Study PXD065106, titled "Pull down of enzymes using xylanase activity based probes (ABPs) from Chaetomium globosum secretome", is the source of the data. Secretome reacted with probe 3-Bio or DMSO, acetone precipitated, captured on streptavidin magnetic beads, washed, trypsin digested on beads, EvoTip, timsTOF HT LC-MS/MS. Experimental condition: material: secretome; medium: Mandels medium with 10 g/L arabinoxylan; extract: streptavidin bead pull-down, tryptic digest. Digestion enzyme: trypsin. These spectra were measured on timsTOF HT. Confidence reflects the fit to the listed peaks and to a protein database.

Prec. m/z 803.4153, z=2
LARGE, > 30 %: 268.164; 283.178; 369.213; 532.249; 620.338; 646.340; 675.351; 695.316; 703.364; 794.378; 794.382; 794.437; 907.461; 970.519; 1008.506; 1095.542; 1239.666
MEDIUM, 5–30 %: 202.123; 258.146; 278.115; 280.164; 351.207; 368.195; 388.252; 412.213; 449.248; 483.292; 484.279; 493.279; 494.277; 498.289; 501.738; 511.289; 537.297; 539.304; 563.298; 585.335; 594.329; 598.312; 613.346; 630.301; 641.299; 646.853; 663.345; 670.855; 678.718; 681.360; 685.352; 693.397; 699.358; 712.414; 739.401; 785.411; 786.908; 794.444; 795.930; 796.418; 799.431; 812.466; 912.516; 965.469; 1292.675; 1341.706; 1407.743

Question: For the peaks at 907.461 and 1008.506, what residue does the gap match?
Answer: The residue matching the gap of 101.045 is threonine (T), residue mass 101.048.

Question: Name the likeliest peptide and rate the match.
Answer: TVGGPVSTIVYGNEGR - secure

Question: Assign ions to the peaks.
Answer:
| m/z | ion |
|---|---|
| 532.249 | y5 |
| 695.316 | y6 |
| 1095.542 | y10 |
| 794.378 | y7 |
| 907.461 | y8 |
| 794.437 | b9-18 |
| 703.364 | y14^2+ |
| 1008.506 | y9 |
| 646.340 | y12^2+ |
| 511.289 | b6 |
| 812.466 | b9 |
| 483.292 | a6 |
| 681.360 | b8-18 |
| 699.358 | b8 |
| 498.289 | int(PVSTI) |
| 493.279 | b6-18 |
| 258.146 | b3 |
| 412.213 | b5 |
| 598.312 | b7 |

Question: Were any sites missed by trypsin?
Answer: It has none.

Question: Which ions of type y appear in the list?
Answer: y5, y6, y7, y8, y9, y10, y12 and y14.

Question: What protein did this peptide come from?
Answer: 6-phosphogluconolactonase (CHGG_04629, Q2H0R7), residues 113 to 128.

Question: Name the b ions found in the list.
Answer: b3, b5, b6, b7, b8 and b9.